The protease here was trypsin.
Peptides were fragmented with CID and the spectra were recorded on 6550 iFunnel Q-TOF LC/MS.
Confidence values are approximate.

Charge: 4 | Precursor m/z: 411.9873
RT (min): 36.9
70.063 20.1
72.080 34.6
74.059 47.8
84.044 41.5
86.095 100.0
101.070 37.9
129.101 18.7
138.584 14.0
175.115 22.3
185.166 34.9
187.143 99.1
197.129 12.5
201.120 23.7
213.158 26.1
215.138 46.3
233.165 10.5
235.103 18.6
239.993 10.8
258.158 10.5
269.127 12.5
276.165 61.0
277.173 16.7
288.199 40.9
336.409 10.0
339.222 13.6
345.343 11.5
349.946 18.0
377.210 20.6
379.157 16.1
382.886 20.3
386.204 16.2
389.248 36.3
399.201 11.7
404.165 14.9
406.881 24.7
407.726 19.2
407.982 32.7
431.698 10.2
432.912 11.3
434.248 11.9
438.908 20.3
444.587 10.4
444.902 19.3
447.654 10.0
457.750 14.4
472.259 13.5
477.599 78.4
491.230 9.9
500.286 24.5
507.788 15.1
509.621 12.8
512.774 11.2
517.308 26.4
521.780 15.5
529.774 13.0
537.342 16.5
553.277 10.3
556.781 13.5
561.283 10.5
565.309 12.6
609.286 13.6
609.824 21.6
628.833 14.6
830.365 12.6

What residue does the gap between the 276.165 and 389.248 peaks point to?
With a residue mass of 113.084, leucine or isoleucine (L/I) matches the gap of 113.083.

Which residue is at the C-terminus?
Arginine (R)

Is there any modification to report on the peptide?
No, none.

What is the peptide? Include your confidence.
{"TLVLLHHQGEQITR": 0.99}

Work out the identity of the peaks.
L/I immonium 86.095
a2 187.143
y12^3+ 477.599
y2 276.165
a1 74.059
b2 215.138
E-H2O immonium 84.044
Q immonium 101.070
y3 389.248
internal LV-CO 185.166
V immonium 72.080
y4 517.308
internal LV 213.158
y10^3+ 406.881
b9^2+ 500.286
y10^2+ 609.824
p-NH3^4+ 407.726
b11^2+ 628.833
y2^2+ 138.584
b6^2+ 339.222
b2-H2O 197.129
y2-H2O 258.158
y9^2+ 553.277